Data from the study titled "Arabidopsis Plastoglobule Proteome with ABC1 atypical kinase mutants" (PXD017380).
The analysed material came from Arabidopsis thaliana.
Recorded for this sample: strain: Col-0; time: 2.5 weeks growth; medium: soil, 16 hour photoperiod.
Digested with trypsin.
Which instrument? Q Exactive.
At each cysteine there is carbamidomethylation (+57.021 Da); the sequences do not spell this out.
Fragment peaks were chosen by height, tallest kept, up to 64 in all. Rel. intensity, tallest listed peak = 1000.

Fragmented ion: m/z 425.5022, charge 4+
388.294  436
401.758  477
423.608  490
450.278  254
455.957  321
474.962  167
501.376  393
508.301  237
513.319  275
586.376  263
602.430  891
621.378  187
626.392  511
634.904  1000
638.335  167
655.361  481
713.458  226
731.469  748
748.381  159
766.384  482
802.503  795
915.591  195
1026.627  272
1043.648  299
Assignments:
m/z 388.294: y3
m/z 401.758: y7²⁺
m/z 423.608: y11³⁺
m/z 455.957: y12³⁺
m/z 474.962: y13³⁺
m/z 501.376: y4
m/z 513.319: y9-H2O²⁺
m/z 586.376: y10²⁺
m/z 602.430: y5
m/z 626.392: y11-NH3²⁺
m/z 634.904: y11²⁺
m/z 638.335: b6-H2O
m/z 713.458: y6-H2O
m/z 731.469: y6
m/z 766.384: b7-H2O
m/z 802.503: y7
m/z 915.591: y8
m/z 1026.627: y9-NH3
m/z 1043.648: y9
Leading candidate: EFGPPKQIAETLIKK
Est. probability: 99%
Calculated mass: 1697.9716 Da; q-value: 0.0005